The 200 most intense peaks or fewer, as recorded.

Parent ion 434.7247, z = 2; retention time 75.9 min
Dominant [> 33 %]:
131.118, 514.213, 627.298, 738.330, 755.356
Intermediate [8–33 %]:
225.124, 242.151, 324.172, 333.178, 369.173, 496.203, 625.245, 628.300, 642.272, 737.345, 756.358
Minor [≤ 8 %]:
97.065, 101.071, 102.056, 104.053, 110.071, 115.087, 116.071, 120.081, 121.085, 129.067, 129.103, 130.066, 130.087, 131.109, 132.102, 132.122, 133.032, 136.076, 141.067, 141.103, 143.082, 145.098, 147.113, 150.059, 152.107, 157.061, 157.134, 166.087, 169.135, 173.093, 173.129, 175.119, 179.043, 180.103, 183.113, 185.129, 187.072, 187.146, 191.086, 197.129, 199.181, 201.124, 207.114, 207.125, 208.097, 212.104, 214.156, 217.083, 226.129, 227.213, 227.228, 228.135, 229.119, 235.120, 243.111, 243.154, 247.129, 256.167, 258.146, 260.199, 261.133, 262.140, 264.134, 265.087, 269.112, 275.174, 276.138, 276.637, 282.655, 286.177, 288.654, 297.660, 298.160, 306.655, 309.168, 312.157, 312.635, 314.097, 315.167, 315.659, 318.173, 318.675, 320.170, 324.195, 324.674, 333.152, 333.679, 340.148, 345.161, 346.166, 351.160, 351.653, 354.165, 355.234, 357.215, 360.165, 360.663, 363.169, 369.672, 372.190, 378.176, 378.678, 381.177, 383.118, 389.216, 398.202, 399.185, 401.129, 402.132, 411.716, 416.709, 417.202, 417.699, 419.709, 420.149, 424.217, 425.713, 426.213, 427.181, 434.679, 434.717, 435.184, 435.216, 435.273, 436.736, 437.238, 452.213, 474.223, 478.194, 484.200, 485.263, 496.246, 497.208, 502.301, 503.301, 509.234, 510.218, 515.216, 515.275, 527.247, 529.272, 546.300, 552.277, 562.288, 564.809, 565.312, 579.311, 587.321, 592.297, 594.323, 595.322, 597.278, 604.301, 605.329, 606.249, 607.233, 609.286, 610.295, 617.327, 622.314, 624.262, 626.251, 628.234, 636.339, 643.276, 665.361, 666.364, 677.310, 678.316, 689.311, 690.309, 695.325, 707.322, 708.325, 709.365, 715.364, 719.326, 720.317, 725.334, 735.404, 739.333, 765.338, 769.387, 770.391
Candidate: LQLSSADI with a sodium ion in place of a proton (+21.982 Da) (unlocalised) (prob. 90%)
Neutral mass: 867.435 Da
Interpreted peaks: 627.298 = y(6); 755.356 = y(7); 514.213 = y(5); 738.330 = y(7)-NH3; 242.151 = b(2); 737.345 = b(7); 628.300 = y(6) 13C; 225.124 = b(2)-NH3; 756.358 = y(7) 13C; 496.203 = y(5)-H2O; 132.102 = y(1); 739.333 = y(7)-NH3 13C; 515.216 = y(5) 13C; 214.156 = a(2); 427.181 = y(4); 609.286 = y(6)-H2O; 101.071 = imm Q; 201.124 = internal-LS; 720.317 = b(7)-NH3; 269.112 = y(2); 610.295 = y(6)-H2O 13C; 243.154 = b(2) 13C; 173.129 = internal-LS-CO; 383.118 = internal-SSAD(na); 355.234 = b(3); 340.148 = y(3); 183.113 = internal-LS-H2O; 226.129 = b(2)-NH3 13C; 497.208 = y(5)-H2O 13C

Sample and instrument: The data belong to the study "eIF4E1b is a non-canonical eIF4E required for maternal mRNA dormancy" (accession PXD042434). The sample is from Danio rerio. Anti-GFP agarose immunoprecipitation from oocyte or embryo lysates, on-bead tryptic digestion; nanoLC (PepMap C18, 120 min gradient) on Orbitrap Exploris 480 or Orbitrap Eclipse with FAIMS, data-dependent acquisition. Protease: trypsin. Fragmentation method: HCD.